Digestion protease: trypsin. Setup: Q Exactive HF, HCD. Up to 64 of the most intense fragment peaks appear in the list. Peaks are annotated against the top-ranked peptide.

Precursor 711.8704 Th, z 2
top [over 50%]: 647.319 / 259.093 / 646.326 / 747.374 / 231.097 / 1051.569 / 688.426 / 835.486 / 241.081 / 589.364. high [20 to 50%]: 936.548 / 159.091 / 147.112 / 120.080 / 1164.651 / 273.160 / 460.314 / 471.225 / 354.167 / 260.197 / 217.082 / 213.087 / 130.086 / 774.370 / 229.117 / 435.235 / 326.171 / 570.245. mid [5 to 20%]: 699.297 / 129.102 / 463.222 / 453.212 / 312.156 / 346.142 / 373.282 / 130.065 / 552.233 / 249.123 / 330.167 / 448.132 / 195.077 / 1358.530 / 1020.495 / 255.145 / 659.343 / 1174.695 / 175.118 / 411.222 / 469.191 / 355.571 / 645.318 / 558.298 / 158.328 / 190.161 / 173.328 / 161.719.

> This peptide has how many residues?
The peptide is 12 residues long.

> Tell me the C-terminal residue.
That is lysine (K).

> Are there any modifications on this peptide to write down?
No, none to report.

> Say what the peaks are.
147.112 is y1 +K, 260.197 is y2 +I, 373.282 is y3 +L, 460.314 is y4 +S, 688.426 is y6 +VE, 835.486 is y7 +F, 936.548 is y8 +T, 1051.569 is y9 +D, 1164.651 is y10 +I, 259.093 is b2 +EE, 129.102 is y1-H2O, 130.086 is y1-NH3, 241.081 is b2-H2O, 354.167 is b3-H2O, 469.191 is b4-H2O, 570.245 is b5-H2O, 231.097 is a2, 217.082 is internal-DT, 229.117 is internal-ID, 249.123 is internal-TF, 312.156 is internal-IDT-H2O, 330.167 is internal-IDT, 463.222 is internal-DTFV, 120.080 is imm(F)

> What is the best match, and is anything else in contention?
EEIDTFVESLIK, high

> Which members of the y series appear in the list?
y1, y2, y3, y4, y6, y7, y8, y9 and y10.

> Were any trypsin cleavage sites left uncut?
No, none.

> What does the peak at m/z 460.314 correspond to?
Assignment for m/z 460.314: y4, i.e. the last 4 residues (SLIK), charge 1+.